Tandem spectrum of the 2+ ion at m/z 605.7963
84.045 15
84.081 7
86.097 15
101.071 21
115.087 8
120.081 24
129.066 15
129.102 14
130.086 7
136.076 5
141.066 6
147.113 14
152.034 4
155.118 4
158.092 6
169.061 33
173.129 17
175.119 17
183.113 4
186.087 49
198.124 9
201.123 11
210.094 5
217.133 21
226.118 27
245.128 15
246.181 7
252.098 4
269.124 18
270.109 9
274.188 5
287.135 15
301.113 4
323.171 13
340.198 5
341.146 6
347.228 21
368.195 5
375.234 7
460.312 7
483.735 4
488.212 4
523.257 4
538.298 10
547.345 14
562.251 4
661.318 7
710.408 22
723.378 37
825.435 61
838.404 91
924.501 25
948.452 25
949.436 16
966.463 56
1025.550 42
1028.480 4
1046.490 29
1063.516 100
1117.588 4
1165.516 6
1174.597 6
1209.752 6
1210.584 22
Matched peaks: y1 +R 175.119; y2 +V 274.188; y3 +T 375.234; y4 +Y 538.298; y6 +GQ 723.378; y7 +N[+0.9840] 838.404; y8 +Q 966.463; y8++ 483.735; y9 +P 1063.516; b2 +FP 245.128; b4 +QN[+0.9840] 488.212; y1-NH3 158.092; y8-H2O 948.452; y8-NH3 949.436; y9-NH3 1046.490; y9-H2O++ 523.257; a2 217.133; precursor 1210.584; internal TV-CO 173.129; internal TV-H2O 183.113; internal GQ 186.087; internal PQ-CO 198.124; internal TV 201.123; internal PQ 226.118; internal QN[+0.9840]G 301.113; internal PQN[+0.9840] 341.146; imm Q-NH3 84.045; imm Q 101.071; imm F 120.081; imm Y 136.076
Possible identities:
  FPQN[+0.9840]GQYTVR [0.99]
Elemental formula: C54H79N15O17
Mass error: +0.2 ppm
Explained intensity: 60%
Backbone bonds with an ion: 8 of 9
Organism: Nitrososphaera viennensis
Observed mass: 1209.578 Da
Residues whose order the peaks leave open: G5-Q6

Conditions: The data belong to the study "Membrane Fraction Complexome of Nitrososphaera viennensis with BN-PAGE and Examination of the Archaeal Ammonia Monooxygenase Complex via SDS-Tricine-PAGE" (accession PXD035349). In terms of species, the sample is from Nitrososphaera viennensis EN76. The digesting enzyme was trypsin. The mass spectrometer was Q Exactive HF. Fragments with a clear isotope pattern were recalculated as singly charged ions.